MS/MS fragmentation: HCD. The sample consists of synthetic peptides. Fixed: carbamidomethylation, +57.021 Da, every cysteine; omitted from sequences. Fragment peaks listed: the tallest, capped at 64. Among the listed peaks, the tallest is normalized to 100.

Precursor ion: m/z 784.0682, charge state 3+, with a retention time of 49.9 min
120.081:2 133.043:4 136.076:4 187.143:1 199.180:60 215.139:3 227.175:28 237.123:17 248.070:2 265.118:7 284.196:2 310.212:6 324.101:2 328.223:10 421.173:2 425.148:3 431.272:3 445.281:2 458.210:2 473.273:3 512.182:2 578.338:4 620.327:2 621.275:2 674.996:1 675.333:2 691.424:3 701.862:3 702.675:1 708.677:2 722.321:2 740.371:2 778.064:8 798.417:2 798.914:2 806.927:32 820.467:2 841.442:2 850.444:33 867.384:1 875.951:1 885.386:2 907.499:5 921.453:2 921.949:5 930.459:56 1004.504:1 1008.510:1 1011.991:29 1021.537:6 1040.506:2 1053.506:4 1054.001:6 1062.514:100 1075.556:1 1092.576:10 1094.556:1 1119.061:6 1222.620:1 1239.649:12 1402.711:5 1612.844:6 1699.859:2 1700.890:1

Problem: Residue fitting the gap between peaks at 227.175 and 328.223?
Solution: They sit 101.048 apart, and that matches threonine (T) (residue mass 101.048).

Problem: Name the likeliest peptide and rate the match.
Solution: IITYCSPLYFANSEIFRQK [0.99]

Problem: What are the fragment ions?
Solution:
431.272 → y3
578.338 → y4
691.424 → y5
820.467 → y6
907.499 → y7
1021.537 → y8
1092.576 → y9
1239.649 → y10
620.327 → y10++
1402.711 → y11
701.862 → y11++
1612.844 → y13
806.927 → y13++
850.444 → y14++
930.459 → y15++
1011.991 → y16++
674.996 → y16+++
1062.514 → y17++
708.677 → y17+++
1119.061 → y18++
227.175 → b2
328.223 → b3
1075.556 → y9-NH3
1222.620 → y10-NH3
798.417 → y13-NH3++
841.442 → y14-H2O++
921.453 → y15-H2O++
921.949 → y15-NH3++
1053.506 → y17-H2O++
1054.001 → y17-NH3++
310.212 → b3-H2O
473.273 → b4-H2O
199.180 → a2
778.064 → p-H2O+++
187.143 → int(IT-CO)
215.139 → int(IT)
237.123 → int(TY-CO)
248.070 → int(CS)
265.118 → int(TY)
324.101 → int(YC)
425.148 → int(TYC)
458.210 → int(CSPL)
512.182 → int(TYCS)
120.081 → immonium F
133.043 → immonium C(cam)
136.076 → immonium Y
675.333 → y16+++ isotope
798.914 → y13-NH3++ isotope